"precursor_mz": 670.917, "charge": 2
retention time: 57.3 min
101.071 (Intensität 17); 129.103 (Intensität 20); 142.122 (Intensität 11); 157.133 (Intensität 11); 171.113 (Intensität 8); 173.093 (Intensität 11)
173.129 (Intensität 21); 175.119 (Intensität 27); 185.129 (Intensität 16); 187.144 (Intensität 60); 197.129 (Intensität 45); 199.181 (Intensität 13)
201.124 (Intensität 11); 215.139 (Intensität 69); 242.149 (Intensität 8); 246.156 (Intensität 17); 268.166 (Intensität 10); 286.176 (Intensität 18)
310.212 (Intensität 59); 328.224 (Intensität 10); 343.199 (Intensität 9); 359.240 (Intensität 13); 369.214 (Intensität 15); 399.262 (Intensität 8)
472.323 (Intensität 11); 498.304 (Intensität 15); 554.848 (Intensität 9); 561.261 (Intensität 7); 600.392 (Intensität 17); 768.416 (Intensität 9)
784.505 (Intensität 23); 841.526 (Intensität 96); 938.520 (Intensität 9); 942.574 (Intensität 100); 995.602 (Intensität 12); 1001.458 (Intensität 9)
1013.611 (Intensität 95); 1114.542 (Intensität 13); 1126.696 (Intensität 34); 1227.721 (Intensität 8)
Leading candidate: ITIATGIAQILAR
Match confidence: 99%
Modified residues: none
Molecular formula: C60H109N17O17
Theoretical neutral mass: 1339.8187 Da
Share of listed intensity explained: 83%
From protein: Luciferase-like domain-containing protein (FRAAL0072, Q0RUI5)
Position in protein: 73-85
Stretches of unproven order: I1-T2, I7-Q9
Fragment assignments: {"imm Q": 101.071, "internal IA-CO": 157.133, "internal GI": 171.113, "internal AT": 173.093, "y1": 175.119, "internal IA": 185.129, "a2": 187.144, "b2-H2O": 197.129, "b2": 215.139, "internal QI": 242.149, "y2": 246.156, "internal TIA-H2O": 268.166, "internal TIA": 286.176, "b3-H2O": 310.212, "b3": 328.224, "internal IATG": 343.199, "y3": 359.240, "b4": 399.262, "y4": 472.323, "y10-H2O++": 498.304, "y11-H2O++": 554.848, "y7": 784.505, "y8": 841.526, "y9": 942.574, "y10-H2O": 995.602, "y10": 1013.611, "y11": 1126.696}

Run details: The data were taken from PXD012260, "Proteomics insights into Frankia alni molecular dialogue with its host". Sample: Frankia alni ACN14a. Experimental condition: strain: ACN14a. enzyme=trypsin. Instrument used: Q Exactive.